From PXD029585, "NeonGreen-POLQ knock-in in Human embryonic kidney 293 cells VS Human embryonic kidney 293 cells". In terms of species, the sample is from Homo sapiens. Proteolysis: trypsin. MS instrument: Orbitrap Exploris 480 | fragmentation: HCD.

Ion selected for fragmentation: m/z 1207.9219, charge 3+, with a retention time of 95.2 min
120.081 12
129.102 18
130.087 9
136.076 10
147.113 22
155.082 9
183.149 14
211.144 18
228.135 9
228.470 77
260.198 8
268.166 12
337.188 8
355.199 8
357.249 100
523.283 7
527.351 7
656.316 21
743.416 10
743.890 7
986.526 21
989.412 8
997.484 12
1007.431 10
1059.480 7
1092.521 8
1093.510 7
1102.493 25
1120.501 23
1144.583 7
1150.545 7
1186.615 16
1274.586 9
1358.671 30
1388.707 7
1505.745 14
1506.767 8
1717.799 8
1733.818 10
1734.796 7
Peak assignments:
120.081: immonium F
129.102: y1-H2O
130.087: y1-NH3
147.113: y1
155.082: int. PG
183.149: int. LP-CO
211.144: int. LP
228.135: int. IN
260.198: y2
268.166: int. GLP
355.199: b4-H2O
357.249: y3
527.351: y5
743.416: y7
986.526: y9
989.412: b11-H2O
1007.431: b11
1092.521: a12
1102.493: b12-H2O
1120.501: b12
1186.615: y11
1274.586: b14
1358.671: y13
1505.745: y14
1717.799: y34-NH3 2+
1733.818: y16
Peptide matches: {"LGTTAGQMCSGLPGLSSVDINNFGDSINESEGIPLK": 0.90}
Molecular formula: C153H249N41O56S2
Monoisotopic mass: 3620.7338 Da
Precursor error: +2.8 ppm
Share of listed intensity explained: 69%
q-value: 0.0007
Protein: Proliferation marker protein Ki-67 (MKI67, P46013)
Residues: 467-502
Species: Homo sapiens
Neutral mass: 3620.744 Da